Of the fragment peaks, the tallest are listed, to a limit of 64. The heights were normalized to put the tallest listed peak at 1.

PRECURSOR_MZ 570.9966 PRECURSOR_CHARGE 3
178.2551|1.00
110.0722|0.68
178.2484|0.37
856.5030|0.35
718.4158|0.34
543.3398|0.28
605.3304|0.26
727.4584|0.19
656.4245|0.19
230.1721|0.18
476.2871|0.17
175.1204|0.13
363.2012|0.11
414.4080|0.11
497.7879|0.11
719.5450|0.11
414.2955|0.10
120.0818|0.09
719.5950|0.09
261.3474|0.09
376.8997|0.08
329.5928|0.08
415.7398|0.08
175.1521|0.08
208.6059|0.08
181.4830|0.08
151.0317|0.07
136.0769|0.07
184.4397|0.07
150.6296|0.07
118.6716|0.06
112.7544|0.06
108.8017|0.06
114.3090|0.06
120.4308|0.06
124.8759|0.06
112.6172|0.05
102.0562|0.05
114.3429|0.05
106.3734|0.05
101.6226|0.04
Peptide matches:
- (+229.16)-LAELAEHLELSTR	near certain
Calculated mass: 1709.9515 Da | Matched intensity: 48% | Species: Desulfitobacterium hafniense | Neutral mass: 1709.968 Da | Termini: one end was not made by the enzyme
Matched peaks:
178.2551|1.00 unknown
110.0722|0.68 imm. H
178.2484|0.37 unknown
856.5030|0.35 b6
718.4158|0.34 y6
543.3398|0.28 b3
605.3304|0.26 y5
727.4584|0.19 b5
656.4245|0.19 b4
230.1721|0.18 intact tag
476.2871|0.17 y4
175.1204|0.13 y1
363.2012|0.11 y3
414.4080|0.11 unknown
497.7879|0.11 unknown
719.5450|0.11 unknown
414.2955|0.10 b2
120.0818|0.09 unknown
719.5950|0.09 unknown
261.3474|0.09 unknown
376.8997|0.08 unknown
329.5928|0.08 unknown
415.7398|0.08 unknown
175.1521|0.08 unknown
208.6059|0.08 unknown
181.4830|0.08 unknown
151.0317|0.07 unknown
136.0769|0.07 unknown
184.4397|0.07 unknown
150.6296|0.07 unknown
118.6716|0.06 unknown
112.7544|0.06 unknown
108.8017|0.06 unknown
114.3090|0.06 unknown
120.4308|0.06 unknown
124.8759|0.06 unknown
112.6172|0.05 unknown
102.0562|0.05 imm. E
114.3429|0.05 unknown
106.3734|0.05 unknown
101.6226|0.04 unknown

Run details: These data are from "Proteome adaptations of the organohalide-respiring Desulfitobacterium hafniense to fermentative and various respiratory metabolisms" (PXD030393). Organism(s): Desulfitobacterium hafniense DCB-2. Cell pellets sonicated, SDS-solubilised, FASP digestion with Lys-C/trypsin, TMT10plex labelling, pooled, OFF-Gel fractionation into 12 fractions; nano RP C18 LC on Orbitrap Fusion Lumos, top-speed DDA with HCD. Experimental condition: strain: DCB-2; material: cells; extract: OFF-Gel peptide fraction; fraction: 03. The enzyme used for digestion was trypsin. Peptides were fragmented with HCD and the spectra were recorded on Orbitrap Fusion Lumos.